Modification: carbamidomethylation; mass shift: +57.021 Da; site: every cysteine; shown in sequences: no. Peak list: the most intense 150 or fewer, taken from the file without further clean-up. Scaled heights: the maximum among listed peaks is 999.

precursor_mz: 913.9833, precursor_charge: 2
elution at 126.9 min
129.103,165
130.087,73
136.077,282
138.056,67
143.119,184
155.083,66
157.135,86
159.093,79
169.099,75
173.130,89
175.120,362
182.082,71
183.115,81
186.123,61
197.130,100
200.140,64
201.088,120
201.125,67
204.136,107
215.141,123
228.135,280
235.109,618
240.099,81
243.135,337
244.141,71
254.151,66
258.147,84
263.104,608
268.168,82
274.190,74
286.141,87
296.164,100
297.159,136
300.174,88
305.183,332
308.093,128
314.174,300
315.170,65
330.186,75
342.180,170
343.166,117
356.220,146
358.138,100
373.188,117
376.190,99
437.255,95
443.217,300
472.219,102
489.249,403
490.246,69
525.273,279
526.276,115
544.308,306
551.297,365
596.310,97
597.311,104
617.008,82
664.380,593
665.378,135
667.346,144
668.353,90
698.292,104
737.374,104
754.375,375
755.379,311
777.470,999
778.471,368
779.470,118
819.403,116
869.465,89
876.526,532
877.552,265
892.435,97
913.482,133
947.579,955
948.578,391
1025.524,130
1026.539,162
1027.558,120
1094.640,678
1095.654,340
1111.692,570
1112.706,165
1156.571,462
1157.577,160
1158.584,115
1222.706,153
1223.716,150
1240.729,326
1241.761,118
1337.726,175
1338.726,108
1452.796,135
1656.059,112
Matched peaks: 175.120 is y1; 274.190 is y2; 437.255 is y3; 551.297 is y4; 664.380 is y5; 777.470 is y6; 876.526 is y7; 947.579 is y8; 1094.640 is y9; 1222.706 is y10; 1337.726 is y11; 263.104 is b2; 376.190 is b3; 472.219 is b4-H2O; 235.109 is a2; 200.140 is internal LN-CO; 228.135 is internal LN; 343.166 is internal LND; 358.138 is internal NDQ; 136.077 is immonium Y; 665.378 is y5 isotope; 778.471 is y6 isotope; 779.470 is y6 2nd isotope; 948.578 is y8 isotope; 1223.716 is y10 isotope; 1338.726 is y11 isotope
Peptide call: DFLNDQFAVIINYVR [secure, 99%]
Chemical formula: C85H127N21O24
Theoretical neutral mass: 1825.9363 Da
Mass error: +8.6 ppm
Explained intensity: 45%
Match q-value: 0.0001
Source protein: Uncharacterized protein (IscW_ISCW009032, B7Q381)
Protein positions: 3710-3724
Precursor neutral mass: 1825.952 Da
Likely co-fragmented peptide: EALELIMSAISAAGYTGK (2+, m/z 912.98): 201.088 is b2; 204.136 is y2; 305.183 is y3; 314.174 is b3; 443.217 is b4; 525.273 is y5; 596.310 is y6; 667.346 is y7; 754.375 is y8; 1156.571 is y12

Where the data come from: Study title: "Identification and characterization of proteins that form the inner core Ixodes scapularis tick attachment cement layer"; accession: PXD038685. The study covers Ixodes scapularis and Oryctolagus cuniculus. Digestion: trypsin. Note that the instrument was Q Exactive HF.